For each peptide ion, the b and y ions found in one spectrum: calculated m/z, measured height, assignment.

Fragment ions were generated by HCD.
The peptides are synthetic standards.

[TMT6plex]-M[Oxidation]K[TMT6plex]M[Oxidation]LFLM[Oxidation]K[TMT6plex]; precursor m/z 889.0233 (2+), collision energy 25
376.276[25] y1
523.311[12] y2
636.395[12] y3
783.464[12] y4
881.499[100] b3
1254.735[12] b6
1401.771[12] b7

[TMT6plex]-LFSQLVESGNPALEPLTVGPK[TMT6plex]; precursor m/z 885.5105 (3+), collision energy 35
343.254[20] b1
376.276[51] y1
470.805[7] y7²⁺
473.328[46] y2
490.323[7] b2
530.350[100] y3
577.355[5] b3
629.418[29] y4
705.413[29] b4
730.466[27] y5
818.497[46] b5
843.550[5] y6
917.566[44] b6
940.603[80] y7
1046.608[37] b7
1069.646[17] y8
1133.640[12] b8
1156.639[2] y20²⁺
1182.729[10] y9
1190.662[12] b9
1304.705[54] b10
1350.819[2] y11
1472.795[5] b12
1585.879[5] b13
1714.921[10] b14

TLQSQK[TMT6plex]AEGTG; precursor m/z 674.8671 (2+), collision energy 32
215.139[25] b2
343.198[18] b3
791.446[32] y6
915.546[17] b6
919.505[22] y7
986.583[18] b7
1006.537[100] y8
1115.626[10] b8
1134.595[42] y9